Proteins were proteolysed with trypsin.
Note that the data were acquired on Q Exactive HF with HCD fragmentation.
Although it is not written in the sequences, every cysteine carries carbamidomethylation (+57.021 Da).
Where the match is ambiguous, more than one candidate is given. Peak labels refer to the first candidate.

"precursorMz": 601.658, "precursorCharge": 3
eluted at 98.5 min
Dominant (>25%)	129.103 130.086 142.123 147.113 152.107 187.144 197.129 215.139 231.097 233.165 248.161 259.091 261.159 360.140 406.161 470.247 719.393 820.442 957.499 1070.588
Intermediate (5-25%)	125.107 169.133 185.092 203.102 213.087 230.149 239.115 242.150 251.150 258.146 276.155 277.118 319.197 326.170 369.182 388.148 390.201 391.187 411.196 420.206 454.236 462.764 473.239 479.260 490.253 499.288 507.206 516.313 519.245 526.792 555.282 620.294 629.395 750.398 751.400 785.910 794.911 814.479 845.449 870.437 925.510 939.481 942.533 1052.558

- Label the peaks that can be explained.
  - 147.113: y_1+
- 248.161: y_2+
- 319.197: y_3+
- 719.393: y_7+
- 820.442: y_8+
- 957.499: y_9+
- 479.260: y_9++
- 1070.588: y_10+
- 794.911: y_14++
- 845.449: y_15++
- 215.139: b_2+
- 620.294: b_5+
- 129.103: y_1-H2O+
- 130.086: y_1-NH3+
- 230.149: y_2-H2O+
- 939.481: y_9-H2O+
- 470.247: y_9-H2O++
- 1052.558: y_10-H2O+
- 526.792: y_10-H2O++
- 785.910: y_14-H2O++
- 197.129: b_2-H2O+
- 326.170: b_3-H2O+
- 187.144: a_2+
- 185.092: int. TT-H2O
- 203.102: int. TT
- 213.087: int. TE-H2O
- 231.097: int. TE
- 239.115: int. HT
- 251.150: int. IH
- 259.091: int. EE
- 277.118: int. EF
- 360.140: int. TEE
- 388.148: int. EEF-H2O
- 390.201: int. EFI
- 406.161: int. EEF
- 507.206: int. TEEF
- 519.245: int. EEFI

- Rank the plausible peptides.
  LTEEFIIHTPTTTATK (confident, 99%)
Further peaks fit a co-eluting peptide: FLQNAIQQLK, 2+, precursor 601.85. Ions: b_2+ 261.159, y_4+ 516.313, y_5+ 629.395, y_7+ 814.479, y_8+ 942.533